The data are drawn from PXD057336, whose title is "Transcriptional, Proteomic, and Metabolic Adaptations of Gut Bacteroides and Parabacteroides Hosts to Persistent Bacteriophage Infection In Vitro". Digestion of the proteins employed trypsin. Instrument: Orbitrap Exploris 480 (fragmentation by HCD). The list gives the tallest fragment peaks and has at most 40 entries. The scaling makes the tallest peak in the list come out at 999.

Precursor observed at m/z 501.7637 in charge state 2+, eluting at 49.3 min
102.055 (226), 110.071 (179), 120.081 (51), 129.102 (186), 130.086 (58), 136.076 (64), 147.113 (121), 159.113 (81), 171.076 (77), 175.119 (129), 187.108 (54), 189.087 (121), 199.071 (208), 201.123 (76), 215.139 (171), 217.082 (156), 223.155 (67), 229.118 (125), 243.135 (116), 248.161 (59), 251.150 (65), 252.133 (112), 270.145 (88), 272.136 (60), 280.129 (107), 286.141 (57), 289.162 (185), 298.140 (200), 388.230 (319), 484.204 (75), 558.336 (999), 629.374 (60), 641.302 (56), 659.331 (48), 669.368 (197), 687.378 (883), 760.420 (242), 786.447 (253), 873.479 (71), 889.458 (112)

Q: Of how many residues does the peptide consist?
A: A total of 9 residues.

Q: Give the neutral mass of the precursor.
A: 1001.513 Da; that is (m/z − 1.00728) times 2.

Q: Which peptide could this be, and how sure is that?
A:
- ESVEGLVNR - 99%

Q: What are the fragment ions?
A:
a1: 102.055
SV-CO internal: 159.113
y1: 175.119
SV internal: 187.108
a2: 189.087
b2-H2O: 199.071
VE-CO internal: 201.123
b2: 217.082
VE internal: 229.118
y2-NH3: 272.136
VEG internal: 286.141
y2: 289.162
b3-H2O: 298.140
y3: 388.230
b5-H2O: 484.204
y5: 558.336
y6-H2O: 669.368
y6: 687.378
y7: 786.447
y8: 873.479

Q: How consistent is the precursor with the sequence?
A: The error is -1.3 ppm relative to the theoretical m/z of 501.7644.

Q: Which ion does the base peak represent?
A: You are looking at y5 at m/z 558.336, which corresponds to the last 5 residues (GLVNR), charge 1+.

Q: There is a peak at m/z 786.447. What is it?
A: The peak at m/z 786.447 belongs to y7, i.e. the last 7 residues (VEGLVNR), charge 1+.